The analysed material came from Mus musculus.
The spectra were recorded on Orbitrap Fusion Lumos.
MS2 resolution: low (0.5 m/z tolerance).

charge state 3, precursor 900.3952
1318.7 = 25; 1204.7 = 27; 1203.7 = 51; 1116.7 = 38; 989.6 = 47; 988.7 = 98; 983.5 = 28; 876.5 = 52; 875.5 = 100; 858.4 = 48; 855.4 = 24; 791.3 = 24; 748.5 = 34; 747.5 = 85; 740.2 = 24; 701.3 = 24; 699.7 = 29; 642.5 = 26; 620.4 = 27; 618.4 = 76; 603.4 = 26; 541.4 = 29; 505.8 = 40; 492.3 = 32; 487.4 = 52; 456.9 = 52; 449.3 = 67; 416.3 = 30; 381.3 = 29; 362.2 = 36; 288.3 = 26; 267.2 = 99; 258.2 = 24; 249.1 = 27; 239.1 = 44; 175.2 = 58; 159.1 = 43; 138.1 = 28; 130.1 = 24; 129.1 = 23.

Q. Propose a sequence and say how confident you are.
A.
* HEIS(+79.97)PGHDGAWNDSQLQEMAQLR, 0.99

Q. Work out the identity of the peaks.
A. 175.2 -> y1 +R, 288.3 -> y2 +L, 416.3 -> y3 +Q, 487.4 -> y4 +A, 618.4 -> y5 +M, 747.5 -> y6 +E, 875.5 -> y7 +Q, 988.7 -> y8 +L, 1116.7 -> y9 +Q, 1203.7 -> y10 +S, 1318.7 -> y11 +D, 267.2 -> b2 +HE, 701.3 -> b6, 505.8 -> b9(2+) +HDG, 541.4 -> b10(2+) +A, 249.1 -> b2-H2O, 449.3 -> b4-H3PO4, 603.4 -> b6-H3PO4, 855.4 -> b8-H3PO4, 456.9 -> b9-H3PO4(2+), 983.5 -> b10-H3PO4, 492.3 -> b10-H3PO4(2+), 642.5 -> b12-H3PO4(2+), 699.7 -> b13-H3PO4(2+), 239.1 -> a2, 159.1 -> W immonium, 748.5 -> y6 M+1, 876.5 -> y7 M+1, 989.6 -> y8 M+1, 1204.7 -> y10 M+1

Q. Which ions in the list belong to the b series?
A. b2, b6, b9 and b10.

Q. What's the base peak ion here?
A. m/z 875.5 represents y7, namely the last 7 residues (QEMAQLR), charge 1+.